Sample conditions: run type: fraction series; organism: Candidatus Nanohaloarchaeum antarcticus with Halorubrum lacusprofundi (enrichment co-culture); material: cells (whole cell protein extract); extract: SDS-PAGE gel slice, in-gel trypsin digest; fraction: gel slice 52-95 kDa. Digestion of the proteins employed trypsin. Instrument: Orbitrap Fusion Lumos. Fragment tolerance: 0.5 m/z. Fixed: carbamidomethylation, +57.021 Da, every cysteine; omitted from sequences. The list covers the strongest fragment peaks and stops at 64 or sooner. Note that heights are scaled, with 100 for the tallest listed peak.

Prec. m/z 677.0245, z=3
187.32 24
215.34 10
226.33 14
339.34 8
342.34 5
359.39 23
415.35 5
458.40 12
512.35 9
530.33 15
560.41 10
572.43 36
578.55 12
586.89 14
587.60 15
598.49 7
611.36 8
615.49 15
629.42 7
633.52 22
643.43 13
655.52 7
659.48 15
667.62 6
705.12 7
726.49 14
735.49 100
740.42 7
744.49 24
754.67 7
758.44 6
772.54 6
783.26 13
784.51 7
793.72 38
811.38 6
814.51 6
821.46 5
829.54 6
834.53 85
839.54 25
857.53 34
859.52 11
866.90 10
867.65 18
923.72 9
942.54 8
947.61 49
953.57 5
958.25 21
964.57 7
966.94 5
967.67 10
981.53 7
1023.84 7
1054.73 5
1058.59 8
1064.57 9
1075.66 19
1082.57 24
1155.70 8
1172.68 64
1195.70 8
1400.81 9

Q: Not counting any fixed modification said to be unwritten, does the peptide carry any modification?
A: No.

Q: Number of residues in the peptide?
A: It contains 18 residues.

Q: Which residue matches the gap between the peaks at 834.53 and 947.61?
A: A gap of 113.08 fits leucine or isoleucine (L/I), residue mass 113.08.

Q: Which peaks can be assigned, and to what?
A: {"359.39": "y_3", "458.40": "y_4", "572.43": "y_5", "735.49": "y_6", "834.53": "y_7", "947.61": "y_8", "1075.66": "y_9", "1172.68": "y_10", "586.89": "y_10 2+", "643.43": "y_11 2+", "1400.81": "y_12", "964.57": "y_17 2+", "215.34": "b_2", "530.33": "b_5", "629.42": "b_6", "744.49": "b_7", "857.53": "b_8", "1082.57": "b_10", "1195.70": "b_11", "598.49": "b_11 2+", "342.34": "y_3-NH3", "1058.59": "y_9-NH3", "1155.70": "y_10-NH3", "512.35": "b_5-H2O", "611.36": "b_6-H2O", "726.49": "b_7-H2O", "839.54": "b_8-H2O", "1064.57": "b_10-H2O", "187.32": "a_2", "829.54": "a_8"}

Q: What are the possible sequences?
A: TIADEVDLPQIVYNVPSR [0.99]